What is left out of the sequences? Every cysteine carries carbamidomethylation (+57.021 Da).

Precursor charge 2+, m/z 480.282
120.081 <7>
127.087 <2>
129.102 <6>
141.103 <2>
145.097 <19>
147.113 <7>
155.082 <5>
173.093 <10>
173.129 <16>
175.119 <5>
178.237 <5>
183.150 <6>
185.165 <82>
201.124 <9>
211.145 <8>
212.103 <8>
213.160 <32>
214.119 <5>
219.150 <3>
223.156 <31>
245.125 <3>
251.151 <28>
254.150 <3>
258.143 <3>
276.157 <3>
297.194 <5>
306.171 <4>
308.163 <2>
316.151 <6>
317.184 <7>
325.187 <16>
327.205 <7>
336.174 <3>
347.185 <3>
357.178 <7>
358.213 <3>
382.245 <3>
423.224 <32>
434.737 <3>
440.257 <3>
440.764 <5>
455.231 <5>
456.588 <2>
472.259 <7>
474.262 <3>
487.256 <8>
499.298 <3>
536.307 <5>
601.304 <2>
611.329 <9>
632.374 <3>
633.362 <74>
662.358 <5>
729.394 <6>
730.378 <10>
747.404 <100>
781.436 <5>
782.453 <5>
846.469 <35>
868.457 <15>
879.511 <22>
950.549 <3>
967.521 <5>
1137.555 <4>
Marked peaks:
- 147.113: y1
- 276.157: y2
- 423.224: y3
- 536.307: y4
- 633.362: y5
- 317.184: y5^2
- 747.404: y6
- 846.469: y7
- 213.160: b2
- 327.205: b3
- 129.102: y1-H2O
- 258.143: y2-H2O
- 729.394: y6-H2O
- 730.378: y6-NH3
- 185.165: a2
- 183.150: int PL-CO
- 211.145: int PL
- 212.103: int NP
- 214.119: int VN
- 325.187: int NPL
- 358.213: int PLF
- 472.259: int NPLF
- 487.256: int PLFE
- 120.081: imm F
Peptide call: IVNPLFEK
Estimated confidence: 0.99
Alternative assignments: n/a
Modifications: none
Elemental formula: C46H74N10O12
Matched intensity: 63%
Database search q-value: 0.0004
Precursor neutral mass: 958.549 Da
Order not fixed by the main ion series: none

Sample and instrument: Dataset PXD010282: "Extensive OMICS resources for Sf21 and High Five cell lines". Organisms in this study: Spodoptera frugiperda and Trichoplusia ni. Recorded for this sample: strain: High Five; material: cells; extract: tryptic peptides, high pH reversed-phase prefractionated; method: MaxQuant Andromeda peak list, HCD FTMS. Protease for the digest: trypsin. Charge deconvolution was applied to those fragments whose charge was readable.